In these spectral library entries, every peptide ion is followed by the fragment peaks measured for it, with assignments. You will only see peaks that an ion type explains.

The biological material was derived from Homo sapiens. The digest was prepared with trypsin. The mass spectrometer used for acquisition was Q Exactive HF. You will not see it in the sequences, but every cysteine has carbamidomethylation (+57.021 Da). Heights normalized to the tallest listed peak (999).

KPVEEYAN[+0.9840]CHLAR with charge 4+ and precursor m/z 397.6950
110.072 71 immonium H
133.043 28 immonium C(cam)
136.076 999 immonium Y
159.077 22 internal AN[+0.9840]-CO
169.134 52 internal PV-CO
175.119 103 y(1)
187.072 32 internal AN[+0.9840]
197.128 50 internal PV
207.113 77 internal YA-CO
209.128 53 b(2)-NH3
226.155 121 b(2)
235.108 28 internal YA
241.083 31 internal EE-H2O
246.156 162 y(2)
248.070 30 internal N[+0.9840]C-CO
248.653 76 y(4)^2
259.093 22 internal EE
276.066 22 internal N[+0.9840]C
298.098 33 internal CH
307.212 111 b(3)-H2O
320.158 31 y(5)-NH3^2
325.223 152 b(3)
326.171 45 internal PVE
328.668 113 y(5)^2
359.240 201 y(3)
386.182 160 y(6)^2
413.124 26 internal N[+0.9840]CH
421.700 107 y(7)^2
436.254 110 b(4)-H2O
454.265 115 b(4)
455.212 32 internal PVEE
496.298 294 y(4)
565.297 86 b(5)-H2O
583.308 233 b(5)
656.330 114 y(5)
746.372 53 b(6)
771.357 135 y(6)
842.390 56 y(7)
Confidence: confident, 99%